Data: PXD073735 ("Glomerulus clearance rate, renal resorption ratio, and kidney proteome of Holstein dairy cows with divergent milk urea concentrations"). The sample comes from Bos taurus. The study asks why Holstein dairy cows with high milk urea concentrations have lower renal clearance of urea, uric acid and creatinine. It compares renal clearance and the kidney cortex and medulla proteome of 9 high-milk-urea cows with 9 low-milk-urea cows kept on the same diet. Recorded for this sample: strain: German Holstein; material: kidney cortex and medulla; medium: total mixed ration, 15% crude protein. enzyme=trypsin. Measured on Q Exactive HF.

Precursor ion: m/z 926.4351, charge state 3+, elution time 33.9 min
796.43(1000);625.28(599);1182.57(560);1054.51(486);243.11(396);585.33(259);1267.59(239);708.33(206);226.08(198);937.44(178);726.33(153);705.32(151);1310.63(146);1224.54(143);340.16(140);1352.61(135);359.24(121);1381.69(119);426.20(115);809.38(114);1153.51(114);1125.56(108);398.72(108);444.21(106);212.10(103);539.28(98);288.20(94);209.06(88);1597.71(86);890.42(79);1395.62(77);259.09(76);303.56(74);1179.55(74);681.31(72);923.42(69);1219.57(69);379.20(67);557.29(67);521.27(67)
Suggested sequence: DQPPPSSSQQQSEAQGAEEPNPEALR
Assignment confidence: 90%
Molecular formula: C113H177N35O47; Monoisotopic mass: 2776.2536 Da; Error: +10.7 ppm; From protein: Ubiquinone biosynthesis protein COQ9, mitochondrial (COQ9, Q2NL34); Observed mass: 2776.283 Da; Order not fixed by the main ion series: D1-Q2, P3-Q11, S12-E13, P20-N21, P22-E23, L25-R26
Matched peaks: internal-PN (212.10), b2-H2O (226.08), y2 (288.20), y3 (359.24), internal-PPPS (379.20), y7++ (398.72), y5 (585.33), y7 (796.43), y9 (1054.51), y10 (1125.56), y11 (1182.57), y24++ (1267.59), y12 (1310.63), y13 (1381.69), y15 (1597.71)